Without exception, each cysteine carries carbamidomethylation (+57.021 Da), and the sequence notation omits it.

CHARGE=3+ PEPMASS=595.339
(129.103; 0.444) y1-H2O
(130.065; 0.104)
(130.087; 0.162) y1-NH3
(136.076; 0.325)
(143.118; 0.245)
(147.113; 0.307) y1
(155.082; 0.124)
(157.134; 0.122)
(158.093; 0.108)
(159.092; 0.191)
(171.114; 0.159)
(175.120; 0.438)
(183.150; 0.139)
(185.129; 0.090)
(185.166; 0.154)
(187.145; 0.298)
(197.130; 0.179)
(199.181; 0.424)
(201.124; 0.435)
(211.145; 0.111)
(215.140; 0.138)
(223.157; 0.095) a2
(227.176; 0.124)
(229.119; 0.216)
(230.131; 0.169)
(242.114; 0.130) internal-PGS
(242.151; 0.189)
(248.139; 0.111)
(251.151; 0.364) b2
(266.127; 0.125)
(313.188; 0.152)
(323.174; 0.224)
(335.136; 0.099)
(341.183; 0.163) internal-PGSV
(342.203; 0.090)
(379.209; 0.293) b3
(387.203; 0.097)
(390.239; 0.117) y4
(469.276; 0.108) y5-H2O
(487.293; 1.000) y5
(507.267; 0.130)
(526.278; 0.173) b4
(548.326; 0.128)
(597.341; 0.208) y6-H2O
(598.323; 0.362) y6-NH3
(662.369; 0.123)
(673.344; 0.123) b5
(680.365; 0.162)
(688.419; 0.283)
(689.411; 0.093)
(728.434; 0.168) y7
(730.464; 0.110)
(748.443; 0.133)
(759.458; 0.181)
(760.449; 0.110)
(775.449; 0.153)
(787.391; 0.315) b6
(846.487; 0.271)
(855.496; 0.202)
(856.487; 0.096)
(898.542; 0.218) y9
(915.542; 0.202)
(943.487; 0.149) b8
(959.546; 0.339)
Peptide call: IHQFFNVGLIQPGSVK (99%)
Modifications: none
Formula: C84H130N22O21
Share of listed intensity explained: 38%
Backbone bonds with an ion: 11 of 15
Protein: Complement C3 (C3, P12387)
Location: 1467-1482
Organism: Cavia porcellus
Measured neutral mass: 1782.995 Da

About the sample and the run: The study covers Rattus norvegicus and Cavia porcellus. Sample conditions: run type: fraction series; material: cochlea (whole tissue); health: healthy; extract: SDS-PAGE in-gel trypsin digest; fraction: gel slice 3. The proteins were cleaved with trypsin. The measurements used Q Exactive as the mass spectrometer and HCD for fragmentation.